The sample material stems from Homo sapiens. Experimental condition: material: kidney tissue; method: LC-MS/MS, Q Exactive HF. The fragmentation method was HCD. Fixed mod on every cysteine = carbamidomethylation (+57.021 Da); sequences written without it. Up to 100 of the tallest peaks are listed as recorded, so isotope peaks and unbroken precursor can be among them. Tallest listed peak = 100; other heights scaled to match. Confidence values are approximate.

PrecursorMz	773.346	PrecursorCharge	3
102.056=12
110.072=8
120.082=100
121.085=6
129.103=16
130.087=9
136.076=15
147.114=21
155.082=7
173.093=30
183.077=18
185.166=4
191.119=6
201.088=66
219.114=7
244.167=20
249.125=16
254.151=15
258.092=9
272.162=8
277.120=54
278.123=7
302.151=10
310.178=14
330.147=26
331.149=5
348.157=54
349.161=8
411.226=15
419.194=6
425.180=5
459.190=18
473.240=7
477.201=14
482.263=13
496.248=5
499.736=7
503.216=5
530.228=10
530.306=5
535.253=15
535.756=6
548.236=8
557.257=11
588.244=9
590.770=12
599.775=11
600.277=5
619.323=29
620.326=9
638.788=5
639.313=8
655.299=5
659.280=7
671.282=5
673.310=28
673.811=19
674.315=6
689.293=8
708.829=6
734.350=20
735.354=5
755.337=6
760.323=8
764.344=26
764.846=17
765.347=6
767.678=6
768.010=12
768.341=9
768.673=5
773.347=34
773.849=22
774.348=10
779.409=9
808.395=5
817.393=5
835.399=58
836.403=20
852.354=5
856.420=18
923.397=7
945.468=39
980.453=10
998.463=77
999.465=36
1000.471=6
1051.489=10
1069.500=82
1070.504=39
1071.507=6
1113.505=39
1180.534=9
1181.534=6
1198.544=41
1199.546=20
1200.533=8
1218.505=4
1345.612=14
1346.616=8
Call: [Acetyl]-DRTDSREAFEAYTDHATYK (99%)
Mods: acetylation on the N-terminus
Share of listed intensity explained: 77%
Cleavages seen: 13 of 18
Source protein: Plexin-B2 (PLXNB2, O15031)
Position in protein: 189-207
Protein's organism: Homo sapiens
Order not shown by the fragments: D1-D4, S5-E7
Peak identities: 102.056 imm(E), 110.072 imm(H), 120.082 imm(F), 121.085 imm(F) isotope, 129.103 y(1)-H2O, 130.087 y(1)-NH3, 136.076 imm(Y), 147.114 y(1), 155.082 int(AT-H2O), 173.093 int(AT), 183.077 int(EA-H2O), 191.119 int(AF-CO), 201.088 int(EA), 219.114 int(AF), 249.125 int(FE-CO), 277.120 int(FE), 278.123 int(FE) isotope, 310.178 y(2), 330.147 int(EAF-H2O), 331.149 int(EAF-H2O) isotope, 348.157 int(EAF), 349.161 int(EAF) isotope, 411.226 y(3), 419.194 int(AFEA), 425.180 int(TDHA), 477.201 int(EAFE), 482.263 y(4), 499.736 y(8)^2+, 530.228 b(4), 535.253 y(9)^2+, 535.756 y(9)^2+ isotope, 590.770 y(10)-H2O^2+, 599.775 y(10)^2+, 600.277 y(10)^2+ isotope, 619.323 y(5), 620.326 y(5) isotope, 673.310 y(11)^2+, 673.811 y(11)^2+ isotope, 674.315 y(11)^2+ 2nd isotope, 708.829 y(12)^2+, 734.350 y(6), 735.354 y(6) isotope, 764.344 y(13)-H2O^2+, 764.846 y(13)-H2O^2+ isotope, 765.347 y(13)-H2O^2+ 2nd isotope, 767.678 precursor-NH3^3+, 768.010 precursor-NH3^3+ isotope, 768.341 precursor-NH3^3+ 2nd isotope, 768.673 precursor-NH3^3+ 3rd isotope, 817.393 y(7)-H2O, 835.399 y(7), 836.403 y(7) isotope, 980.453 y(8)-H2O, 998.463 y(8), 999.465 y(8) isotope, 1000.471 y(8) 2nd isotope, 1051.489 y(9)-H2O, 1069.500 y(9), 1070.504 y(9) isotope, 1071.507 y(9) 2nd isotope, 1180.534 y(10)-H2O, 1181.534 y(10)-H2O isotope, 1198.544 y(10), 1199.546 y(10) isotope, 1345.612 y(11), 1346.616 y(11) isotope